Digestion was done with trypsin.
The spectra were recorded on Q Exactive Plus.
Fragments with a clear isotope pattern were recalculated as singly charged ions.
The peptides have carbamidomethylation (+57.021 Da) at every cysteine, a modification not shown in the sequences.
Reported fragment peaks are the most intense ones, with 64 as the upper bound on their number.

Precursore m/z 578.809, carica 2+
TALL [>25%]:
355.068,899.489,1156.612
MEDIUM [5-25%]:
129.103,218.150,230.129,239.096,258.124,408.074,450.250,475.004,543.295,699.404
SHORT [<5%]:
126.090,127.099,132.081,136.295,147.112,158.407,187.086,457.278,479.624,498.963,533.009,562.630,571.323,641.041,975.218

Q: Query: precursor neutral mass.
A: First m/z − 1.00728, then × 2: 1155.603 Da.

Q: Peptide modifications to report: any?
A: None.

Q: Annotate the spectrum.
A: 147.112 (y1); 218.150 (y2); 457.278 (y5); 571.323 (y6); 699.404 (y7); 899.489 (y9); 450.250 (y9²⁺); 543.295 (y10²⁺); 258.124 (b2); 129.103 (y1-H2O); 230.129 (a2); 1156.612 (precursor)

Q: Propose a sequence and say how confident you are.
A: AWAEKNPAAAK (confidence 99%)

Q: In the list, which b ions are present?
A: b2.

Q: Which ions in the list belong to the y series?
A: y1, y2, y5, y6, y7, y9 and y10.

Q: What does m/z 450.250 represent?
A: The signal at m/z 450.250 is annotated y9²⁺: the last 9 residues (AEKNPAAAK), charge 2+.